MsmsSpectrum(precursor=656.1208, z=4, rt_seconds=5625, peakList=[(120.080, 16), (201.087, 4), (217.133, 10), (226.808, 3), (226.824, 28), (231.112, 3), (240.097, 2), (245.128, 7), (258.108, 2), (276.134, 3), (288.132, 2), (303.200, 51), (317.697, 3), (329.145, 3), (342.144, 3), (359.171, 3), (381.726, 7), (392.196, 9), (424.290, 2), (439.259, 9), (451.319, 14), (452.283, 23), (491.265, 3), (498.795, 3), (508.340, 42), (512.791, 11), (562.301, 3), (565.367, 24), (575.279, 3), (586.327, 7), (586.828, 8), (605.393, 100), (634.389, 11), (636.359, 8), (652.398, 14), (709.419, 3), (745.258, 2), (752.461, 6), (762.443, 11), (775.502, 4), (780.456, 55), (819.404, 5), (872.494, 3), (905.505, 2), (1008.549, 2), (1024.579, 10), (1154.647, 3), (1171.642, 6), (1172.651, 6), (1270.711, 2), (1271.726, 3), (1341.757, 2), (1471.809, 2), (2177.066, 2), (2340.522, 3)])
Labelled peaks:
immonium F: 120.080
int AE: 201.087
int PF-CO: 217.133
int EQ-H2O: 240.097
int PF: 245.128
int EQ: 258.108
int QF: 276.134
y3 2+: 303.200
int AEQ: 329.145
int PFF: 392.196
a1: 424.290
y1: 451.319
b1: 452.283
int PFFV: 491.265
y2: 508.340
int PFFVA: 562.301
b2: 565.367
y3: 605.393
b3-H2O: 634.389
b3: 652.398
a4: 752.461
b4-H2O: 762.443
y5: 775.502
b4: 780.456
b6: 1024.579
b7: 1171.642
b7 13C: 1172.651
b8: 1270.711
b9: 1341.757
ID: [+304.2071]-FLSQPFFVAEQFTGLPGK[+304.2071], 99%
PTMs: a TMTpro tag on the N-terminus and a TMTpro tag on K18
Chemical formula: C114[13C]14H191N23[15N]4O31
Matched intensity: 77%
Cleavages seen: 12 of 17
Measured neutral mass: 2620.454 Da
Stretches of unproven order: P5-F6, E10-T13, G14-L15

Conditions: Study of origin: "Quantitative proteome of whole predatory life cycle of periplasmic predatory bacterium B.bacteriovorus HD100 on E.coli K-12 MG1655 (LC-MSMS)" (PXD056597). The sample originates from Bdellovibrio bacteriovorus HD100. Sample conditions: strain: HD100 and K-12 MG1655; material: cell pellet; genotype: wild type; medium: Ca/HEPES buffer. Cleavage enzyme: trypsin. Instrument of acquisition: Orbitrap Fusion Lumos.